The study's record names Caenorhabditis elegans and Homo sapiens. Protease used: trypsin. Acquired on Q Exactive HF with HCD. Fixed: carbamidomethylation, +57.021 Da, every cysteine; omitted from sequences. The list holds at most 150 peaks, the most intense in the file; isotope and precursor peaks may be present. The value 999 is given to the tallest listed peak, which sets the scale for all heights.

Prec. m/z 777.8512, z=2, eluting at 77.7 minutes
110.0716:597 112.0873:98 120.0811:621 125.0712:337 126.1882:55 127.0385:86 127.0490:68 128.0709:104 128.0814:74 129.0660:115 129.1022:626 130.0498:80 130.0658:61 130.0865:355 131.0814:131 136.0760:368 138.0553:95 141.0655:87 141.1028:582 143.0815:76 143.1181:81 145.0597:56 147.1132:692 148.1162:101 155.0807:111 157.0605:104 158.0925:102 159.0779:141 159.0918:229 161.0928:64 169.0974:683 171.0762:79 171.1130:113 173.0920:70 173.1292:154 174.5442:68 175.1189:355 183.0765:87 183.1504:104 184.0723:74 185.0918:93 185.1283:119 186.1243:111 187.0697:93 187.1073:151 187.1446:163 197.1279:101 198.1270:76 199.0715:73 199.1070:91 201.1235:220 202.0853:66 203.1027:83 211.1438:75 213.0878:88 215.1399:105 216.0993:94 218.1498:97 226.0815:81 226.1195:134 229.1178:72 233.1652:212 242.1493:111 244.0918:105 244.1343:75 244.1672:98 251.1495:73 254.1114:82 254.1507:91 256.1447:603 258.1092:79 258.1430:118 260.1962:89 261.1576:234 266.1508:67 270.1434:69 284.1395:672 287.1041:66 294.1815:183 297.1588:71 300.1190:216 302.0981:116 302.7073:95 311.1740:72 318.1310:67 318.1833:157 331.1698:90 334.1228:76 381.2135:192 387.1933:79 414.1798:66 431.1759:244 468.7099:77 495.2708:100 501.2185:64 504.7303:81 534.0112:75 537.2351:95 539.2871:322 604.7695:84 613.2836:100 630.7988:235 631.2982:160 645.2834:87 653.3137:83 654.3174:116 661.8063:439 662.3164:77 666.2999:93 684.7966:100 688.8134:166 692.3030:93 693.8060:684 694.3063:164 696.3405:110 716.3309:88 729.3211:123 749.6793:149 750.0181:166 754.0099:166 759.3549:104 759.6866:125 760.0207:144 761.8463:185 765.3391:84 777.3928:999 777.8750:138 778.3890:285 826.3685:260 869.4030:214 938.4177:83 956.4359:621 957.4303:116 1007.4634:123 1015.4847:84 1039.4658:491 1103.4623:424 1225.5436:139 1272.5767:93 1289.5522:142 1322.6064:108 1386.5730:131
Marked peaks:
147.1132 y1
294.1815 y2
381.2135 y3
539.2871 y5
654.3174 y6
869.4030 y8
956.4359 y9
1103.4623 y10
1289.5522 y11
645.2834 y11(2+)
693.8060 y12(2+)
729.3211 y13(2+)
169.0974 b2
266.1508 b3
129.1022 y1-18
130.0865 y1-17
765.3391 y7-17
938.4177 y9-18
1039.4658 y10-64
613.2836 y11-64(2+)
1322.6064 y12-64
661.8063 y12-64(2+)
684.7966 y12-18(2+)
141.1028 a2
431.1759 int(PWM(+15.99))
120.0811 imm. F
159.0918 imm. W
148.1162 y1 iso1
694.3063 y12(2+) iso1
Call: PAPWM(+15.99)SSQDGTSFK
ID confidence: 98%
Also possible: none found
Modified residues: oxidation on M5
Molecular formula: C68H99N17O23S
Calculated mass: 1553.6820 Da
Mass error: +3.7 ppm
Bonds covered: 11 of 13
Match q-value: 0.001
Species: Caenorhabditis elegans
Neutral mass: 1553.688 Da